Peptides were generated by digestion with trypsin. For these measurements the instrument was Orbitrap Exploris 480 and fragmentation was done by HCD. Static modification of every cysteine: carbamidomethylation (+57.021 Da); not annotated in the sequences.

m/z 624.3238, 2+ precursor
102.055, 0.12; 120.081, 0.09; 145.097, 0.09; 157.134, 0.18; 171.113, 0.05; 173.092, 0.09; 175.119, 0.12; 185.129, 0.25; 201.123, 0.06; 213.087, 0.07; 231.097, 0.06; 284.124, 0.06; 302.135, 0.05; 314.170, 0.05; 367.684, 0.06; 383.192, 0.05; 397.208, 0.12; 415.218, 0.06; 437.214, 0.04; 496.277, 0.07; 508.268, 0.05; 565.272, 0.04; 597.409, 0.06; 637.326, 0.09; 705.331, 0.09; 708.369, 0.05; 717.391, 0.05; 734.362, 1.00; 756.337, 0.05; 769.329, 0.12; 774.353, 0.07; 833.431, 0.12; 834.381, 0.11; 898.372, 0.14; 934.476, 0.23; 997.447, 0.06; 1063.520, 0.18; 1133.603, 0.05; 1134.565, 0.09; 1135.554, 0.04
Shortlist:
* LAETVPEFWR (prob. 99%)
PTMs: none
Formula: C59H86N14O16
Precursor mass error: -1.3 ppm
Cleavages seen: 7 of 9
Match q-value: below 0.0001
Observed mass: 1246.633 Da
Annotated peaks:
175.12	y1
508.27	y3
734.36	y5
367.68	y5(2+)
833.43	y6
934.48	y7
1063.52	y8
1134.57	y9
185.13	b2
314.17	b3
415.22	b4
397.21	b4-H2O
496.28	b5-H2O
157.13	a2
201.12	TV internal
213.09	ET-H2O internal
231.10	ET internal
102.06	immonium E
120.08	immonium F
Another precursor seems to contribute: TAETELEVVEGM(ox)QFDR (3+, m/z 623.96): b2 173.09, b3 302.14, y3 437.21, y4 565.27, y6 769.33, b7 774.35, y7 898.37, y8 997.45